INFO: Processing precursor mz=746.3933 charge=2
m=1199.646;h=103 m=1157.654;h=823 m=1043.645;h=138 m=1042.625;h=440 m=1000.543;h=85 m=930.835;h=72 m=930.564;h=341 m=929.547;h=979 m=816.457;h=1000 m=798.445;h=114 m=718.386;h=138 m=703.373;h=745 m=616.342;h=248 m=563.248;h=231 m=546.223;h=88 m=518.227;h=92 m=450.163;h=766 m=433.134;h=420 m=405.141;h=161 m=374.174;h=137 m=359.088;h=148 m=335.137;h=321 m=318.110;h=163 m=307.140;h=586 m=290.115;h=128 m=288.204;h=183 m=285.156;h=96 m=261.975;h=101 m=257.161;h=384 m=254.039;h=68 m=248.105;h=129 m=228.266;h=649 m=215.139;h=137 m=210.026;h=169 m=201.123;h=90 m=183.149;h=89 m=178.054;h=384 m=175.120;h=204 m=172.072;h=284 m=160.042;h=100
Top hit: (+57.02)-NYDILLSAQEIR
Match probability: 0.55
Ion assignments:
b1 172.07
y1 175.12
int LS 201.12
y2 288.20
a2 307.14
b2-17 318.11
b2 335.14
b3-17 433.13
b3 450.16
b4-17 546.22
b4 563.25
y5 616.34
y6 703.37
y7-18 798.45
y7 816.46
y8 929.55
y9 1042.63
y10 1157.65

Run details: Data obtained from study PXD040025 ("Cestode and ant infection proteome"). Sample: Temnothorax nylanderi. Enzymatic digestion was performed using trypsin. Data were collected with HCD fragmentation on Q Exactive HF.